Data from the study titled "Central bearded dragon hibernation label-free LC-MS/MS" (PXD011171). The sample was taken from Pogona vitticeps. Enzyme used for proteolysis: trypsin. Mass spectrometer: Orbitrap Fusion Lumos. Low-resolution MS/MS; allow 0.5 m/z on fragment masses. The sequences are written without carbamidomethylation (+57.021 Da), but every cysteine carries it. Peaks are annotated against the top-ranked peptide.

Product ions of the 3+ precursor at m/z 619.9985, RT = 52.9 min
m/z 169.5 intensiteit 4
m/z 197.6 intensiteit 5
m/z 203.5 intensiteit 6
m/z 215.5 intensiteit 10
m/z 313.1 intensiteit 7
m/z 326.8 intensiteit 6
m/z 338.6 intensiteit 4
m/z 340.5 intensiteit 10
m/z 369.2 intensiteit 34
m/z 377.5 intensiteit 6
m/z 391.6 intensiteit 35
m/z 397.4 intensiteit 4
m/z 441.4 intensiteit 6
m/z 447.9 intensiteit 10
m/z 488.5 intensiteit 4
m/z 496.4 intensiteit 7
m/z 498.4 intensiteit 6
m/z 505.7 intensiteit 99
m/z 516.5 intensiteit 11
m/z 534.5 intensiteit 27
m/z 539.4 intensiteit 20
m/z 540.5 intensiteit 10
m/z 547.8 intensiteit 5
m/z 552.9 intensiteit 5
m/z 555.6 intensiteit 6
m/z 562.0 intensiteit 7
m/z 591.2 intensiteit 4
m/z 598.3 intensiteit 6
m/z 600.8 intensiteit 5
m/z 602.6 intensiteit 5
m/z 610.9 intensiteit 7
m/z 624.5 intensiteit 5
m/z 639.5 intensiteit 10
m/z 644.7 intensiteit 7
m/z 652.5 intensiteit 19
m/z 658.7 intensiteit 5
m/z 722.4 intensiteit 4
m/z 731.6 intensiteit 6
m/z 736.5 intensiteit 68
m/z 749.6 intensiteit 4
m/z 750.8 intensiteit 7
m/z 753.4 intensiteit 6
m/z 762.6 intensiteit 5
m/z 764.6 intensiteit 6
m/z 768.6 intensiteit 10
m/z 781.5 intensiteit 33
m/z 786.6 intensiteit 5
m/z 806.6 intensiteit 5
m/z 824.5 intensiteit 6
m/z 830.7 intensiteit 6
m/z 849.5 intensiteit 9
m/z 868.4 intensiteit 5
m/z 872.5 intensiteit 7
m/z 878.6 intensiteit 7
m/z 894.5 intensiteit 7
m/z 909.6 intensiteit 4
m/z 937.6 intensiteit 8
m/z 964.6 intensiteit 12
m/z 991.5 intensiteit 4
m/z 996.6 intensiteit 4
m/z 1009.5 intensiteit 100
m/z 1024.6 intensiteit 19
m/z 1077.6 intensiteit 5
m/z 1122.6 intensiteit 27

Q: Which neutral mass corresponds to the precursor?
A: 1856.974 Da, from (m/z − 1.00728) × 3.

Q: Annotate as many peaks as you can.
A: 340.5 [y3 +HPS], 441.4 [y4 +T], 639.5 [y6 +VV], 736.5 [y7 +P], 849.5 [y8 +I], 964.6 [y9 +D], 1077.6 [y10 +I], 652.5 [b6], 781.5 [b7 +E], 391.6 [b7^2], 894.5 [b8 +I], 447.9 [b8^2], 1009.5 [b9 +D], 505.7 [b9^2], 1122.6 [b10 +I], 562.0 [b10^2], 991.5 [b9-H2O], 369.2 [y7^2 or b10-H2O^3], 539.4 [b5 or y10^2]

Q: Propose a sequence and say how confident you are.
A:
#1 SRHSAIEIDIPVVTHPS | 0.99

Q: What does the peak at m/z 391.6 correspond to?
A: m/z 391.6 is labelled b7^2, which refers to the first 7 residues (SRHSAIE), charge 2+.